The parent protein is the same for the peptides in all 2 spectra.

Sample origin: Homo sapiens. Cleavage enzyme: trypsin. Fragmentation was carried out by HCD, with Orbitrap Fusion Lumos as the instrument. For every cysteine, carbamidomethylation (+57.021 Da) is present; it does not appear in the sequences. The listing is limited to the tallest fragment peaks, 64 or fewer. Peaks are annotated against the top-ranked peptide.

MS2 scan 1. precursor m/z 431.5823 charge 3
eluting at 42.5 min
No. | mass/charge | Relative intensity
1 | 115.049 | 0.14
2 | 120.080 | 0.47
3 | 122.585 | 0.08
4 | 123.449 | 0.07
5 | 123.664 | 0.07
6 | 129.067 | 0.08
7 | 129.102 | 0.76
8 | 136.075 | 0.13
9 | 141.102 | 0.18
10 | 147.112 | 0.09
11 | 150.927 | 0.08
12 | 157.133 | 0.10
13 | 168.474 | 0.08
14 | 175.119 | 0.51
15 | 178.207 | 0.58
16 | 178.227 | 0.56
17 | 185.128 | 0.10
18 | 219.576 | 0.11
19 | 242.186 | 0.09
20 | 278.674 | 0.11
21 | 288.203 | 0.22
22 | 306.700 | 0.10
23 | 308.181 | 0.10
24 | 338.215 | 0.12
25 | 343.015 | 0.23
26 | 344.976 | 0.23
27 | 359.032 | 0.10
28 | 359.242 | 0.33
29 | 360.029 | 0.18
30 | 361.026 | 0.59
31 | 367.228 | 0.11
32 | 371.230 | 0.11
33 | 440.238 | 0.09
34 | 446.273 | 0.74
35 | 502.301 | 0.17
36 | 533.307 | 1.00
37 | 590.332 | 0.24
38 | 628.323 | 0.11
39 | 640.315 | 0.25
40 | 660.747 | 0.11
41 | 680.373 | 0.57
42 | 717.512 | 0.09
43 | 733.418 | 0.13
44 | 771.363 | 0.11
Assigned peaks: [(175.119, "y1"), (288.203, "y2"), (359.242, "y3"), (446.273, "y4"), (533.307, "y5"), (680.373, "y6"), (590.332, "y9^2"), (242.186, "b2"), (371.230, "b3"), (157.133, "AL-28 internal"), (185.128, "AL internal"), (120.080, "immonium F")]
Likeliest peptide: LKEK[+114.0429]FSSALR [probable]

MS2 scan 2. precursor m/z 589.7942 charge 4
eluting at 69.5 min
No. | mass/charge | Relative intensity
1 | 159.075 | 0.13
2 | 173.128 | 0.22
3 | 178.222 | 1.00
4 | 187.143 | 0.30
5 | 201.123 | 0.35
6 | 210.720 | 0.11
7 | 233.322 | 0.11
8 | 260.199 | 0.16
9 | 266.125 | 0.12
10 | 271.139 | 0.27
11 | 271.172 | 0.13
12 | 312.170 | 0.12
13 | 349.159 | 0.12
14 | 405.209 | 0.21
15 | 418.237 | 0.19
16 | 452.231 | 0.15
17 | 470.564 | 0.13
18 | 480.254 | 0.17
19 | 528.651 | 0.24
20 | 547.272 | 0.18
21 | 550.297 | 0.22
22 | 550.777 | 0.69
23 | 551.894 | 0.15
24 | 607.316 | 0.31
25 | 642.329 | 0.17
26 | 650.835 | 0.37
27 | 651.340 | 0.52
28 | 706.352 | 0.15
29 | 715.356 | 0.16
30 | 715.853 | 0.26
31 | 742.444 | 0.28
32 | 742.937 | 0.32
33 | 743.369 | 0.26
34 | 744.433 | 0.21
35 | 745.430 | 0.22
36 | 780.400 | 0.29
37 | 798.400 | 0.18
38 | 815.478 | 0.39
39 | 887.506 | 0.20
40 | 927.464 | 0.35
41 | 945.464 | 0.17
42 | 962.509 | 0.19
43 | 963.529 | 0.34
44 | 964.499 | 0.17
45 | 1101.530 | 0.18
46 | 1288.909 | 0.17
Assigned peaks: [(418.237, "y4"), (642.329, "y6"), (743.369, "y7"), (550.777, "y9^2"), (607.316, "y10^2"), (405.209, "y10^3"), (650.835, "y11^2"), (715.356, "y12^2"), (550.297, "b5"), (651.340, "b6"), (798.400, "b7"), (927.464, "b8"), (706.352, "y12-18^2"), (780.400, "b7-18"), (201.123, "a2"), (715.853, "y12^2 M+1")]
Likeliest peptide: DILHATFEESLDK[+114.0429]TSHSVGR [secure]

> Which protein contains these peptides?
General transcription factor 3C polypeptide 1 (GTF3C1, Q12789).